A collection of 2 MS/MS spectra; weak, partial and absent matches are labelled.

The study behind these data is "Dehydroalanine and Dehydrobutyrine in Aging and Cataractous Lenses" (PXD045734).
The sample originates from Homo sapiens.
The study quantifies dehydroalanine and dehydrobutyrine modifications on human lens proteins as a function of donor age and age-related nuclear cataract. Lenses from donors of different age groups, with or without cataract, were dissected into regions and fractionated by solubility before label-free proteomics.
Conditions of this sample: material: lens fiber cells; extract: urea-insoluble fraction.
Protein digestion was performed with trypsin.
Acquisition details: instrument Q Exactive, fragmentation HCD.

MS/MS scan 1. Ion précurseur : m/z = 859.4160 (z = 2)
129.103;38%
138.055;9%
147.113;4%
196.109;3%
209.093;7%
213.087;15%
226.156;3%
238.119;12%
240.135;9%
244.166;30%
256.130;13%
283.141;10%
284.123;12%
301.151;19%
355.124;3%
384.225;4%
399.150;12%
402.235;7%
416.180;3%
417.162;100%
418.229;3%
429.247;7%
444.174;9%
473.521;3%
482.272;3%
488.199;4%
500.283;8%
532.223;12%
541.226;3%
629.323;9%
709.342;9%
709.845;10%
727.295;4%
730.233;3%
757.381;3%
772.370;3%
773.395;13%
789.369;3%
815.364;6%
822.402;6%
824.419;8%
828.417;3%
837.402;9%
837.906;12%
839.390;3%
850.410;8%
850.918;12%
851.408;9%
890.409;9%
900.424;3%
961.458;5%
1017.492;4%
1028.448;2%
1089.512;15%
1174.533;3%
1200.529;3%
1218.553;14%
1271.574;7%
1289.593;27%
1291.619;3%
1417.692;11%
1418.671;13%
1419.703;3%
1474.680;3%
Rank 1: (+57.02)-DKKAEGAATEEEGTPK
Conf.: more likely than not
Not ruled out: D(+57.02)KKAEGAATEEEGTPK - less likely
Protein match: Brain acid soluble protein 1 (BASP1, P80723)
Marked peaks under the best match: y1-H2O 129.103; y1 147.113; y2-H2O 226.156; GTP-H2O internal 238.119; y2 244.166; GTP internal 256.130; b2-H2O 283.141; b2-NH3 284.123; b2 301.151; y4-H2O 384.225; y4 402.235; EEGT internal 417.162; b3 429.247; b4-H2O 482.272; b4 500.283; b5 629.323; y14++ 709.342; y14++ iso1 709.845; b7 757.381; y15++ 773.395; y7 789.369; b8 828.417; parent-H2O++ 850.410; parent-NH3++ 850.918; y8 890.409; y9 961.458; y11 1089.512; y12-H2O 1200.529; y12 1218.553; y13-H2O 1271.574; y13 1289.593; y14 1417.692; b14 1474.680

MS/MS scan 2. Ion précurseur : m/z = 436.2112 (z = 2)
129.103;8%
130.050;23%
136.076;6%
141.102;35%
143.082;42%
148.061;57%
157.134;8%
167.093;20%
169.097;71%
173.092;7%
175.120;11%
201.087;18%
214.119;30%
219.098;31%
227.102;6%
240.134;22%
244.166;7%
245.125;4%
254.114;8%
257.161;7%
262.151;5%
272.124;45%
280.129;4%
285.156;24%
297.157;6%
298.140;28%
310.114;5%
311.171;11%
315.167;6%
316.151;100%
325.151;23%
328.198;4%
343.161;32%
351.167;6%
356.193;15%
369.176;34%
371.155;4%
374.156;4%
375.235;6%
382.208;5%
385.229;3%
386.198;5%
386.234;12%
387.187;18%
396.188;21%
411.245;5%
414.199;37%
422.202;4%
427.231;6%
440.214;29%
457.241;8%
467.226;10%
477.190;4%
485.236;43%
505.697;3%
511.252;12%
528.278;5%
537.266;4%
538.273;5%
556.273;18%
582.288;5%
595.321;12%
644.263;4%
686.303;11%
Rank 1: AAEAAAAPAE
Conf.: almost certain
Modifications: none; Intensity explained: 79%; Protein match: Brain acid soluble protein 1 (BASP1, P80723); Residues the ladder does not order: none
Marked peaks: y1-H2O 130.050; AP-CO internal 141.102; b2 143.082; y1 148.061; AP internal 169.097; y2-H2O 201.087; AAA internal 214.119; y2 219.098; AAP internal 240.134; b3-H2O 254.114; b3 272.124; AAAA internal 285.156; y3-H2O 298.140; AAAP internal 311.171; a4 315.167; y3 316.151; b4-H2O 325.151; b4 343.161; y4-H2O 369.176; y4 387.187; b5-H2O 396.188; b5 414.199; y5-H2O 440.214; a6 457.241; b6-H2O 467.226; b6 485.236; y6-H2O 511.252; a7 528.278; b7 556.273; y7-H2O 582.288